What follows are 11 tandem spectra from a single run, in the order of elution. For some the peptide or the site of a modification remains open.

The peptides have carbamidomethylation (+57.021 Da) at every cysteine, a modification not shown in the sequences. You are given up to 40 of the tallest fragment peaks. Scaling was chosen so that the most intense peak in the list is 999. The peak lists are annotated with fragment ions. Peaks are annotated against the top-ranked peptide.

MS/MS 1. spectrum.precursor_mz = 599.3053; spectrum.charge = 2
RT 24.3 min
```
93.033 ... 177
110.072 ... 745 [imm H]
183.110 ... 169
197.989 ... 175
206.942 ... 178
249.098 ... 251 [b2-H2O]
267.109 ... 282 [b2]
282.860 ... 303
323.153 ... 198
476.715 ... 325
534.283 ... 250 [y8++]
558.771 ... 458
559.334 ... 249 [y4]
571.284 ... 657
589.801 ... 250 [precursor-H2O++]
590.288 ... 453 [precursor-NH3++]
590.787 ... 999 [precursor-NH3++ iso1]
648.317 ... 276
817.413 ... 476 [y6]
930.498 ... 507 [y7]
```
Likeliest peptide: EHLEEQRQK selected as M+1
Confidence: 99%
Calculated mass: 1195.5945 Da
Cleavages seen: 4 of 8

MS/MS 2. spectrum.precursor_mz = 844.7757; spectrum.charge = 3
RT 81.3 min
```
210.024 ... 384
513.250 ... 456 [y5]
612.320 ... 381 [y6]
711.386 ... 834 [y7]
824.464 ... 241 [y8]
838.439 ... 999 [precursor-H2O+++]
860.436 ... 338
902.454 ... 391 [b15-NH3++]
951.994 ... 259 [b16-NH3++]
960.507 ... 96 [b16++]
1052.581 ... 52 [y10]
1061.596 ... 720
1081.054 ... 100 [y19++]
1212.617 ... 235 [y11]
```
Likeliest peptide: QEIHQLAKDQKCDLIVVGSHGR selected as M+1
Confidence: 90%
Calculated mass: 2530.3074 Da
Cleavages seen: 7 of 21

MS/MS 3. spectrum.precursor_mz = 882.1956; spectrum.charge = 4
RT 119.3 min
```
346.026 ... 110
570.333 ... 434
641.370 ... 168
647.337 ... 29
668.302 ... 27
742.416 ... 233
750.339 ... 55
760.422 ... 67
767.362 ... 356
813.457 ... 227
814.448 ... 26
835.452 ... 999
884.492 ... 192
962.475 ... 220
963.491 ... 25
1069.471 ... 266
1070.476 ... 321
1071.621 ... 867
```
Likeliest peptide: no peptide assigned

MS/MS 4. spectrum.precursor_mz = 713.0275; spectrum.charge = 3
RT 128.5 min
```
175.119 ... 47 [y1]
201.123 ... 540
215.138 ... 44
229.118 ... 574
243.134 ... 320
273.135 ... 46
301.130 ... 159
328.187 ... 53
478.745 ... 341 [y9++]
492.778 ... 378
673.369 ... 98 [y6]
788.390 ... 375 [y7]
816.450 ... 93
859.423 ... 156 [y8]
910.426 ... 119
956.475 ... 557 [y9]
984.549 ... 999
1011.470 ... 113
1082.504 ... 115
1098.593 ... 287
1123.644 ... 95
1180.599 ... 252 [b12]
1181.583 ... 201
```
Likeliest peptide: GLDGLIHTTSGQPADADVNVR selected as M+1
Confidence: 90%
Calculated mass: 2135.0607 Da
Cleavages seen: 5 of 20

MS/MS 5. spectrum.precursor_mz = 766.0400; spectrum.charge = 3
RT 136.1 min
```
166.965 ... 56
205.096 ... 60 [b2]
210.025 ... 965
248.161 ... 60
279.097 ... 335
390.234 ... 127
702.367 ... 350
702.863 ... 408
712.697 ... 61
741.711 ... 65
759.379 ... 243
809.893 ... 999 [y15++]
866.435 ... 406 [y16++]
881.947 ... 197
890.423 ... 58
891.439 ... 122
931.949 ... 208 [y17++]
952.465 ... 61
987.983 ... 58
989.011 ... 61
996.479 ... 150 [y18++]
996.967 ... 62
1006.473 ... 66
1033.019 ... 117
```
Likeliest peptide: FGVEMIGANADTIDKAEDRSR selected as M+1
Confidence: 90%
Calculated mass: 2294.0961 Da
Cleavages seen: 5 of 20

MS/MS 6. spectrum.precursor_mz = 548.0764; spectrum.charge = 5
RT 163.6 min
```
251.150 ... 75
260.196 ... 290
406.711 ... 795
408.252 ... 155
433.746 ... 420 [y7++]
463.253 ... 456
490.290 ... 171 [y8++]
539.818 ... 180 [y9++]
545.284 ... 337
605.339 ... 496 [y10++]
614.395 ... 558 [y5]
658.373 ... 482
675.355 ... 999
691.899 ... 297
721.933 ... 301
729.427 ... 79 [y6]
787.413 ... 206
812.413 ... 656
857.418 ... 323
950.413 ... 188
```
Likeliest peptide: CELDLHLSSDNELMVIHDPTLKR selected as M+1
Confidence: 85%
Lower-ranked matches: another sequence or form (15%)
Calculated mass: 2734.3418 Da
Cleavages seen: 6 of 22

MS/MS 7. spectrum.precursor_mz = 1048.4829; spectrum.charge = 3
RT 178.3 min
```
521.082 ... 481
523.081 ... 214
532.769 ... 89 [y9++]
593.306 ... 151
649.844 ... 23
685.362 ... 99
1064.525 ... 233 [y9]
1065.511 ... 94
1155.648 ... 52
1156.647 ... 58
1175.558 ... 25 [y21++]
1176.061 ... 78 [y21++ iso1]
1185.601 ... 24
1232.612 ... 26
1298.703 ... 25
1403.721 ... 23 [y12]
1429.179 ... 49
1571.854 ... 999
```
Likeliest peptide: DAVDDYLDTCASLGQNPEIPCKGSFNVR selected as M+2
Confidence: 60%
Lower-ranked matches: another sequence or form (40%)

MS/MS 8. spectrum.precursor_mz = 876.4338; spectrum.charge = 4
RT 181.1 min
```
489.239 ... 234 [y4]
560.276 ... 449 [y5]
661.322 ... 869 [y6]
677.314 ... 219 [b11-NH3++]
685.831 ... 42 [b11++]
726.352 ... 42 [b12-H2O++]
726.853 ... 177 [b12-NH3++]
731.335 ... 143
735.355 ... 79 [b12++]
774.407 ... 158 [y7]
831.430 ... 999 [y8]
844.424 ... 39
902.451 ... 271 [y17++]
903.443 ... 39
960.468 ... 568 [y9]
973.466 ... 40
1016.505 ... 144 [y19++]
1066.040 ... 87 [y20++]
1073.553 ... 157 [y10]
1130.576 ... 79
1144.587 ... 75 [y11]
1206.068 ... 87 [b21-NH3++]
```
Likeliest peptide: QHQFDKVEMVQVVEPSKSMEALEGLTANAER selected as M+2
Confidence: 70%
Lower-ranked matches: QHQFDKVEMVQVVEPAKSM(ox)EALEGLTANAER selected as M+2 (20%)

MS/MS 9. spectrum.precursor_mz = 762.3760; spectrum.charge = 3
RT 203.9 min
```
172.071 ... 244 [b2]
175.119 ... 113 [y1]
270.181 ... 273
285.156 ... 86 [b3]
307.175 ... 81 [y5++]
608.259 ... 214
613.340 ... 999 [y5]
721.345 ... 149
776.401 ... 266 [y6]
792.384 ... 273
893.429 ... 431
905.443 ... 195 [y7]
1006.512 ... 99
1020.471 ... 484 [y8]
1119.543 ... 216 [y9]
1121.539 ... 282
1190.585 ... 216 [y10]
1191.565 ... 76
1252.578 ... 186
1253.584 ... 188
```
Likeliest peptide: GNLYDAAQFLAVDEYPNVQR selected as M+2
Confidence: 90%
Calculated mass: 2282.0968 Da
Cleavages seen: 9 of 19

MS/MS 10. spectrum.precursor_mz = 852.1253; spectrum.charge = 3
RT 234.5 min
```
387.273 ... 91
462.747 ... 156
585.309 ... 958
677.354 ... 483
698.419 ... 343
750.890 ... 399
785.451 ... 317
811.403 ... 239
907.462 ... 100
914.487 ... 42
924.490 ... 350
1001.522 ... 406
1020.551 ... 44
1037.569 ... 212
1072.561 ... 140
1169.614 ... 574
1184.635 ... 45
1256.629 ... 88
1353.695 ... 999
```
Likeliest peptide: no confident match

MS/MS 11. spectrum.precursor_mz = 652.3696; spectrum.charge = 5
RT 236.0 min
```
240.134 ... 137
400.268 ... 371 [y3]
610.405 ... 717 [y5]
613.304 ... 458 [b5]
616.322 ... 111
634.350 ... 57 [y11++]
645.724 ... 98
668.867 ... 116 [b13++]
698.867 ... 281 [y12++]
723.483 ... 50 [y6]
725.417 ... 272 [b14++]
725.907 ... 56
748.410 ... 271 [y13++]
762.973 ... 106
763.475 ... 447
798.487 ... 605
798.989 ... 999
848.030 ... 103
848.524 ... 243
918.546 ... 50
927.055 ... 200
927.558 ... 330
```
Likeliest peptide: FSQHIPGKATVGLLPTIVEDSLNDLPIPKR selected as M+2
Confidence: 90%
Calculated mass: 3254.8027 Da
Cleavages seen: 9 of 29

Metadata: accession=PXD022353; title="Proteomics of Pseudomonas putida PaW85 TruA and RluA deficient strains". The sample originates from Pseudomonas putida KT2440. Experimental condition: strain: PaW85 (KT2440 isogenic); material: whole cells; genotype: truA deletion; medium: M9 glucose + casamino acids; time: mid-log phase. The sample was digested using trypsin. MS instrument: LTQ Orbitrap XL.